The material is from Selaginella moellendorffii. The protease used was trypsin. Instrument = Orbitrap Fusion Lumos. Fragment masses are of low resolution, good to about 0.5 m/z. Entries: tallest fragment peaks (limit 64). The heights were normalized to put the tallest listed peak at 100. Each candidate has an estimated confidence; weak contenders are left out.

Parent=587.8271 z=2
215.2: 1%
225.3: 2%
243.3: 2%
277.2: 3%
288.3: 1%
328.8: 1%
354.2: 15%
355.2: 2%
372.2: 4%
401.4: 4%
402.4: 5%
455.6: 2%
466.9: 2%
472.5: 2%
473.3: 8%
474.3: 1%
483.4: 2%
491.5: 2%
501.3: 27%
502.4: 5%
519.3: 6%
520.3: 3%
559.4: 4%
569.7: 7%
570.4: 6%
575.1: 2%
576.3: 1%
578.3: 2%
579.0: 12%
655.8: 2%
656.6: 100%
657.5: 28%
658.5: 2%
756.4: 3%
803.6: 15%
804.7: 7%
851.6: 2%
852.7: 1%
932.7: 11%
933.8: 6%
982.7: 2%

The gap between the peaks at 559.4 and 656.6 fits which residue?
Observed difference: 97.2. Matching residue: proline (P). Residue mass: 97.1.

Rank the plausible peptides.
ELEFPGTLLR, probability 99%

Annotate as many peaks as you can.
y2 at 288.3, b3-H2O at 354.2, b3-H2O+i at 355.2, b3 at 372.2, y3 at 401.4, y7^2 at 402.4, b4-H2O at 501.3, b4 at 519.3, b4+i at 520.3, y5 at 559.4, parent-H2O^2 at 579.0, y6 at 656.6, y6+i at 657.5, b7-H2O at 756.4, y7 at 803.6, y7+i at 804.7, y8 at 932.7, y8+i at 933.8